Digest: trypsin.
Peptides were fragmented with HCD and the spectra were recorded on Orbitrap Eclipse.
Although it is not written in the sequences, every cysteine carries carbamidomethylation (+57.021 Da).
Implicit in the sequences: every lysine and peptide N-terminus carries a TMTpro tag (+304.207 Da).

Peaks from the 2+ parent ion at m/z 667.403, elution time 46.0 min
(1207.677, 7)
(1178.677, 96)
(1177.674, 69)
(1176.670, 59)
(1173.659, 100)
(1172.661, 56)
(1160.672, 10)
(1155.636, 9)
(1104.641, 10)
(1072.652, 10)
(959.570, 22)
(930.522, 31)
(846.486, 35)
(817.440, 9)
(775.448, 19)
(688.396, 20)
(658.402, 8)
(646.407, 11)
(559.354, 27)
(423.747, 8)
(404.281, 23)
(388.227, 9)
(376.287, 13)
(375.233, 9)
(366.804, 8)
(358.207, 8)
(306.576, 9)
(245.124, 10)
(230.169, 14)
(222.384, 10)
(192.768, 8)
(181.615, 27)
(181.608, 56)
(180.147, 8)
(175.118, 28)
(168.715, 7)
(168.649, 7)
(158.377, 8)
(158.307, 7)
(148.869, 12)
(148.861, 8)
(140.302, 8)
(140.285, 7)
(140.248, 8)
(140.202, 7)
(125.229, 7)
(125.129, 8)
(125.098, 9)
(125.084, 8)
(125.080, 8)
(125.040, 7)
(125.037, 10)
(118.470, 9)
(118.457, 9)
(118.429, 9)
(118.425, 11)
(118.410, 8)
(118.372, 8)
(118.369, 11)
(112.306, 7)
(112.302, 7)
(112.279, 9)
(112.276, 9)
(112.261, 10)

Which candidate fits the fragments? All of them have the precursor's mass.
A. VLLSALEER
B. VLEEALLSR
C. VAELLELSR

B, that is, VLEEALLSR. Matched ions (b and y): 4 for A, 12 for B and 6 for C.

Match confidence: secure, 99%
What each peak is:
175.12,y1
245.12,y2-17
358.21,y3-17
375.23,y3
376.29,a1
404.28,b1
559.35,y5
646.41,b3
658.40,parent-18^2
688.40,y6
775.45,b4
817.44,y7
846.49,b5
930.52,y8
959.57,b6
1072.65,b7